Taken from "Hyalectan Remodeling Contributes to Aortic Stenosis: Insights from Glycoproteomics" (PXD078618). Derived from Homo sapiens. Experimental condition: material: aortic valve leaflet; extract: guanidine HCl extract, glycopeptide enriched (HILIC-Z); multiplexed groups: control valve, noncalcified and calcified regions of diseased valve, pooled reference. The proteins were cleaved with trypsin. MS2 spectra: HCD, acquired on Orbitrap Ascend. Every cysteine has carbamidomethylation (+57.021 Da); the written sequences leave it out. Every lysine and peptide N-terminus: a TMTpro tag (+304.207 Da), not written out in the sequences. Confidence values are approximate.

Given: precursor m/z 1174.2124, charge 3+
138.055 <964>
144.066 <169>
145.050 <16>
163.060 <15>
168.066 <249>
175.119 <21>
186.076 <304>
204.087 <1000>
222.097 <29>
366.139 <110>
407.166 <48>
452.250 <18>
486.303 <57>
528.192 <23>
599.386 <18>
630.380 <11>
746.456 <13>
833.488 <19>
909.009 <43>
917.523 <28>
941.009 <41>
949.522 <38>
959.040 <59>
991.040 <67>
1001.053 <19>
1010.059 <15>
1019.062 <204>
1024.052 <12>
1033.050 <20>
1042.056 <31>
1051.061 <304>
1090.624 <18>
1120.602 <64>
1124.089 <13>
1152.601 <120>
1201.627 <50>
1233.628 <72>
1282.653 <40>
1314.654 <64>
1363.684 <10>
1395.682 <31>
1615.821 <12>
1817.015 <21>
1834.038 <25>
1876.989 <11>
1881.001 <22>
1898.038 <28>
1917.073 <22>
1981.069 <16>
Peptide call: M(+15.99)IENGSLSFLPTLR, glycosylated (about 1623 Da of glycan, composition uncertain)
Confidence in the match: 0.90
Peak assignments: 138.055 [ox HexNAc fragment], 144.066 [ox HexNAc fragment], 168.066 [ox HexNAc-2H2O], 175.119 [y(1)], 186.076 [ox HexNAc-H2O], 204.087 [ox HexNAc], 366.139 [ox HexHexNAc], 452.250 [b(1)], 486.303 [y(4)], 528.192 [ox Hex2HexNAc], 599.386 [y(5)], 630.380 [b(3)-CH4SO], 746.456 [y(6)], 833.488 [y(7)], 949.522 [Y0²⁺], 1051.061 [Y1²⁺], 1090.624 [y(10)], 1233.628 [Y3²⁺], 1314.654 [Y4²⁺], 1395.682 [Y5²⁺], 1898.038 [Y0]